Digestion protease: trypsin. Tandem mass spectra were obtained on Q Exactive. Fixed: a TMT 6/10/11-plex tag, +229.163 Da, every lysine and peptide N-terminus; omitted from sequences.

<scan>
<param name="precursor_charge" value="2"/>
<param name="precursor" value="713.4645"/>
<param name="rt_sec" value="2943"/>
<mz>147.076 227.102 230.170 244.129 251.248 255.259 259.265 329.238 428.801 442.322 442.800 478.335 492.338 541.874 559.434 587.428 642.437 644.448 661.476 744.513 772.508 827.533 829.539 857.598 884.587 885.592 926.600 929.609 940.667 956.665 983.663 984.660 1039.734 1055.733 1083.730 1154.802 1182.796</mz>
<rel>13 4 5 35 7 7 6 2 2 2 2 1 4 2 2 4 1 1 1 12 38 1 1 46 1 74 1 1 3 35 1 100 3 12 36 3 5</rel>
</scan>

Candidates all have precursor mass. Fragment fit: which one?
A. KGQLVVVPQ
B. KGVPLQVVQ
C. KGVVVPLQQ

A; KGQLVVVPQ. How many b and y ions does each candidate match? 9 for A, 3 for B and 3 for C.

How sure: 0.99
Fragment annotation: y(1) = 147.08; y(2)-NH3 = 227.10; tag ion = 230.17; y(2) = 244.13; a(1) = 559.43; b(1) = 587.43; b(2) = 644.45; a(3) = 744.51; b(3) = 772.51; a(4) = 857.60; b(4) = 885.59; a(5) = 956.67; b(5) = 984.66; a(6) = 1055.73; b(6) = 1083.73; a(7) = 1154.80; b(7) = 1182.80